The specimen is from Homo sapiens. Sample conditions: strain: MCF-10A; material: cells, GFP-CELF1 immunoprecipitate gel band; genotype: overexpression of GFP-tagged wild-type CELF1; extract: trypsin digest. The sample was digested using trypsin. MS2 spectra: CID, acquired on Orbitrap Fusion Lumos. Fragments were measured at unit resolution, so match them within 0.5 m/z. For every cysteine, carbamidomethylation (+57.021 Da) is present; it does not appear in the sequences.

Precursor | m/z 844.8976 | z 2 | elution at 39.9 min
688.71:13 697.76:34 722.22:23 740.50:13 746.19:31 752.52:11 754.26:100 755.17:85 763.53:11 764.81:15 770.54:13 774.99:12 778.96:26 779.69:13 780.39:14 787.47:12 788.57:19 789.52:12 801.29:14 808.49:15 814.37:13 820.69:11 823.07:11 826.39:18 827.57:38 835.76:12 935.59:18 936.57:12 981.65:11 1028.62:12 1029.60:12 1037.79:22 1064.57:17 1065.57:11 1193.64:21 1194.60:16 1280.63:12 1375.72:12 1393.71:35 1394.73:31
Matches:
#1 VFYHLGAFEESLNY (0.99)
PTMs: none; Chemical formula: C81H109N17O23; Calculated monoisotopic mass: 1687.7882 Da; Precursor error: -4.5 ppm; Cleavages seen: 6 of 13; Cleavage: one end was not made by the enzyme; Residues the ladder does not order: V1-A7, N13-Y14
Matched peaks:
y6 754.26
b7-H2O 770.54
b7 788.57
b7 isotope 789.52
b8 935.59
b8 isotope 936.57
b9 1064.57
b9 isotope 1065.57
b10 1193.64
b10 isotope 1194.60
b11 1280.63
b12-H2O 1375.72
b12 1393.71
b12 isotope 1394.73